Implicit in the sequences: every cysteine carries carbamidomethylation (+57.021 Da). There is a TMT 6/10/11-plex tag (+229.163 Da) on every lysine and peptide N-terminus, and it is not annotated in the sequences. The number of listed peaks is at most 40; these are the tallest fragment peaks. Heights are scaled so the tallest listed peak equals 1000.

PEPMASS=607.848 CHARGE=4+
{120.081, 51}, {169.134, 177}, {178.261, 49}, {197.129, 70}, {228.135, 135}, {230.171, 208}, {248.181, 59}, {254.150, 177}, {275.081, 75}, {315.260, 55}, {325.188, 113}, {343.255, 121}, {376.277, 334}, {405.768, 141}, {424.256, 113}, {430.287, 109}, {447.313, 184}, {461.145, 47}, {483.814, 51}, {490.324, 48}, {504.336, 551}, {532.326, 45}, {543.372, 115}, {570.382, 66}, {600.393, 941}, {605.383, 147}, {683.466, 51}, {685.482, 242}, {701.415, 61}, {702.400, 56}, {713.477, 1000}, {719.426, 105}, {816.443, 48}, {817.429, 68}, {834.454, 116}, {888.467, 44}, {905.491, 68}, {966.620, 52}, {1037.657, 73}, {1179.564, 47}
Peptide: ISLGLPVGAVINCADNTGAK [confident, 99%]
Molecular formula: C100[13C]8H184N26[15N]2O32S
Calculated mass: 2427.3561 Da
Backbone bonds with an ion: 15 of 19
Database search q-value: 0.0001
Measured neutral mass: 2427.363 Da
Residues the ladder does not order: P6-G8, V10-I11, N12-C13
Peak labels: 169.134 internal PV-28, 197.129 internal PV, 228.135 internal IN, 230.171 intact tag, 254.150 internal PVG, 275.081 internal NC, 315.260 a(1), 325.188 internal PVGA, 343.255 b(1), 376.277 y(1), 424.256 internal PVGAV, 430.287 b(2), 447.313 y(2), 461.145 internal NCAD, 504.336 y(3), 543.372 b(3), 600.393 b(4), 605.383 y(4), 685.482 a(5), 701.415 y(5)-18, 702.400 y(5)-17, 713.477 b(5), 719.426 y(5), 816.443 y(6)-18, 817.429 y(6)-17, 834.454 y(6), 888.467 y(7)-17, 905.491 y(7), 966.620 b(8), 1037.657 b(9), 1179.564 y(9)

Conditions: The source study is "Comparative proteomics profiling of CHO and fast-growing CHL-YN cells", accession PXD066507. The biological material was derived from Cricetulus griseus. Recorded for this sample: tmt channels: CHO-K1-IgG cells, CHL-YN-IgG cells, lung tissue (triplicates); fraction: 24. Enzyme used for proteolysis: trypsin. Recorded with HCD fragmentation (instrument: Orbitrap Fusion Lumos).